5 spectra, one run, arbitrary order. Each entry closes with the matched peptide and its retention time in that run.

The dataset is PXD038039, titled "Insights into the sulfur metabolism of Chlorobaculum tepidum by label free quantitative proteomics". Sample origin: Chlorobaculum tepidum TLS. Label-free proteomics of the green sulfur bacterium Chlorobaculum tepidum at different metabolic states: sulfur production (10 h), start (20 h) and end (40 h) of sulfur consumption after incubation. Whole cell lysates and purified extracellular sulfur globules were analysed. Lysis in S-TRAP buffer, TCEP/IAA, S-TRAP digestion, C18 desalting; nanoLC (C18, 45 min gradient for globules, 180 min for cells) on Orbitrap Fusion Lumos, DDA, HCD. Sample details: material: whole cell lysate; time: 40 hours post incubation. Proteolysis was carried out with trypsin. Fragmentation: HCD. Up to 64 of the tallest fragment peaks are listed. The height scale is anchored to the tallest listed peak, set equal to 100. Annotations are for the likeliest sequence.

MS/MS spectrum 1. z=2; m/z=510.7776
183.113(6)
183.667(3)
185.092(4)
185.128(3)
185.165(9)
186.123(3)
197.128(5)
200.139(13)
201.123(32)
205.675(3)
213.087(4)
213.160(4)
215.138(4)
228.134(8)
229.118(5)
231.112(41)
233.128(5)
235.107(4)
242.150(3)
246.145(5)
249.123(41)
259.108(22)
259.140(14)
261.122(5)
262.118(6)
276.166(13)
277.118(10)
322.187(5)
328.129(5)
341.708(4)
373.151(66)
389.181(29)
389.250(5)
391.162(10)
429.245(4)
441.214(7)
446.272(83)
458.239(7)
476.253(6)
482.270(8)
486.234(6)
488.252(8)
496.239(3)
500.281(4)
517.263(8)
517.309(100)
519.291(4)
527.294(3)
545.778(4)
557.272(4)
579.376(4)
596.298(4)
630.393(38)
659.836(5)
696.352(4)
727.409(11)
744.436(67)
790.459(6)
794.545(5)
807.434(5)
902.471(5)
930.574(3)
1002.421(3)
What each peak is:
276.166: y2 +TR
389.250: y3 +I
446.272: y4 +G
517.309: y5 +A
630.393: y6 +L
744.436: y7 +N
277.118: b2 +EF
391.162: b3 +N
259.140: y2-17
429.245: y4-17
500.281: y5-17
727.409: y7-17
259.108: b2-18
373.151: b3-18
486.234: b4-18
557.272: b5-18
249.123: a2
185.128: internal-LA
197.128: internal-IT-18
200.139: internal-NL-28
215.138: internal-IT
228.134: internal-NL
242.150: internal-LAG
262.118: internal-FN
Best match: EFNLAGITR
Probability: 0.99
RT: 109.6 min

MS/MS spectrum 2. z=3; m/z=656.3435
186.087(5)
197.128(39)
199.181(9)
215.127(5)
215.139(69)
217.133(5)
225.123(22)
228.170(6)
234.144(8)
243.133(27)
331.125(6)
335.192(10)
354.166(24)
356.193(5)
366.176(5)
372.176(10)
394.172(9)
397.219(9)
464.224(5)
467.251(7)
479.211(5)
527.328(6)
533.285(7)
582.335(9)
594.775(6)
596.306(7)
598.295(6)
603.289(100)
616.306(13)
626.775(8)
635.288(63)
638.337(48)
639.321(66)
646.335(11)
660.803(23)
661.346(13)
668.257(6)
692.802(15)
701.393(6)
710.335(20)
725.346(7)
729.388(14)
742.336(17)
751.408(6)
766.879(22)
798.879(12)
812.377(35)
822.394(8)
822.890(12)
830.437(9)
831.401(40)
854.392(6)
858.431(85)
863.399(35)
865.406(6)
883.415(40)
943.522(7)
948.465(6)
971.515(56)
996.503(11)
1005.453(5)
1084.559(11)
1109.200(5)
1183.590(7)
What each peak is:
234.144: y2 +SK
335.192: y3 +T
596.306: y5 +NF
725.346: y6 +E
812.377: y7 +S
883.415: y8 +A
996.503: y9 +I
616.306: b5
729.388: b6 +L
858.431: b7 +E
971.515: b8 +L
865.406: y8-18
598.295: b5-18
356.193: b6-18^2
701.393: a6
830.437: a7
943.522: a8
331.125: internal-SEN
Best match: RQTETLELIASENFTSK
Probability: 0.99
RT: 124.3 min

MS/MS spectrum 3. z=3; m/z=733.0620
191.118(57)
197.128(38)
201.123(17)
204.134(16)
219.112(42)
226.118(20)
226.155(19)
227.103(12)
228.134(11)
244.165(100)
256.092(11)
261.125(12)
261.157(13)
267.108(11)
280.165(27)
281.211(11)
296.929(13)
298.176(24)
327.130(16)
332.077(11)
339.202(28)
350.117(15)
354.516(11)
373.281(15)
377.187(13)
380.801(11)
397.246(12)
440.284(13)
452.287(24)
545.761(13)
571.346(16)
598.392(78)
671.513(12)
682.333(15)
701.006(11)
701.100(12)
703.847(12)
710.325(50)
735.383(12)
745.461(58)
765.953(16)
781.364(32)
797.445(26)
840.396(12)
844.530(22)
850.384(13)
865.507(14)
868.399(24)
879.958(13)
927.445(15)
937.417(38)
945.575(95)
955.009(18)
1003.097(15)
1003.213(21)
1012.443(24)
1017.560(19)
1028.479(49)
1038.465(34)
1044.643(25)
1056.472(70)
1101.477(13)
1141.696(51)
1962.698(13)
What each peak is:
373.281: y3 +LLK
598.392: y5 +PQ
745.461: y6 +F
844.530: y7 +V
945.575: y8 +T
1044.643: y9 +V
1141.696: y10 +P
710.325: b6
781.364: b7 +A
868.399: b8 +S
1056.472: b10 +ST
955.009: y18-17^2
850.384: b8-18
937.417: b9-18
1038.465: b10-18
682.333: a6
840.396: a8
1028.479: a10
197.128: internal-PV
201.123: internal-VT
226.118: internal-PQ
280.165: internal-TPV-18
298.176: internal-TPV
339.202: internal-PQL
397.246: internal-PVTV
452.287: internal-PQLL
Best match: DRFYGAASSTPVTVFPQLLK
Probability: 0.99
RT: 160.1 min

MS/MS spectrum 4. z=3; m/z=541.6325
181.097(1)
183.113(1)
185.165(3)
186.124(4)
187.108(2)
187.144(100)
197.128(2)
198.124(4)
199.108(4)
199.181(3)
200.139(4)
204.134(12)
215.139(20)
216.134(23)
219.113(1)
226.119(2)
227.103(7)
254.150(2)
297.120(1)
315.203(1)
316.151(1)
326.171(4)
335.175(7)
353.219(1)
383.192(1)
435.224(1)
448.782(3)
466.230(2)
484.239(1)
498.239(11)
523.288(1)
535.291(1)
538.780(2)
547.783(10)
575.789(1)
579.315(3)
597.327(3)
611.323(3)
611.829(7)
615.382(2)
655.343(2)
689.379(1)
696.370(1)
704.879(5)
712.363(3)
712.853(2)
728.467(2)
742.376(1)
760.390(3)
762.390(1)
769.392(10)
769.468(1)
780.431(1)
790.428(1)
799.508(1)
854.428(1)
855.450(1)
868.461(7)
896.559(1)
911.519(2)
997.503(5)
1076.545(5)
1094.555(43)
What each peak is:
204.134: y2 +GK
335.175: y3 +M
498.239: y4 +Y
611.323: y5 +I
712.363: y6 +T
769.392: y7 +G
868.461: y8 +V
997.503: y9 +E
1094.555: y10 +P
547.783: y10^2
611.829: y11^2 +K
655.343: y12^2 +S
704.879: y13^2 +V
215.139: b2 +TL
911.519: b9
186.124: y2-18
187.108: y2-17
1076.545: y10-18
538.780: y10-18^2
696.370: y13-17^2
197.128: b2-18
187.144: a2
198.124: internal-SK-18
199.108: internal-PE-28
216.134: internal-SK
227.103: internal-PE
315.203: internal-VSK
326.171: internal-PEV
383.192: internal-PEVG
435.224: internal-GTIY
484.239: internal-PEVGT
597.327: internal-PEVGTI
Best match: TLVSKPEVGTIYMGK
Probability: 0.99
RT: 101.4 min

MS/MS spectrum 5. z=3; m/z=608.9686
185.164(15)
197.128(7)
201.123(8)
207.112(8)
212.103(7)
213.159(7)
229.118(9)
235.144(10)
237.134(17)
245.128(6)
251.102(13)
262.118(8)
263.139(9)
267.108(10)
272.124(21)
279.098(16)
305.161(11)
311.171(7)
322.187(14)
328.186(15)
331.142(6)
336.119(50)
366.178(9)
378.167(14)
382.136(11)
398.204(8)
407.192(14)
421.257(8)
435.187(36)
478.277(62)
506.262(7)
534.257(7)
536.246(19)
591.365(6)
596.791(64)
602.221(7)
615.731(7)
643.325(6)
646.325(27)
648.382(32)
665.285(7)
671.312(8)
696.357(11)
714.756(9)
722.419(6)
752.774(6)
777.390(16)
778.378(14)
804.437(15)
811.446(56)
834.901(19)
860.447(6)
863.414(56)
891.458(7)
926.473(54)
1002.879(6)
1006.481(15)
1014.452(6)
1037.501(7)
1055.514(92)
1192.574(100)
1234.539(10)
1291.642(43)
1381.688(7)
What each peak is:
322.187: y2 +FR
421.257: y3 +V
478.277: y4 +G
591.365: y5 +I
648.382: y6 +G
811.446: y7 +Y
926.473: y8 +D
1055.514: y9 +E
1192.574: y10 +H
596.791: y10^2
1291.642: y11 +V
646.325: y11^2
777.390: y13^2 +YV
834.901: y14^2 +D
863.414: y15^2 +G
272.124: b3 +VGD
435.187: b4 +Y
534.257: b5 +V
1014.452: b9
1234.539: b11 +YG
305.161: y2-17
1037.501: y9-18
407.192: a4
506.262: a5
235.144: internal-YV-28
237.134: internal-VH
251.102: internal-DY-28
263.139: internal-YV
267.108: internal-HE
279.098: internal-DY
336.119: internal-GDY
366.178: internal-VHE
378.167: internal-DYV
382.136: internal-HED
Best match: VGDYVVHEDYGIGVFR
Probability: 0.99
RT: 125.8 min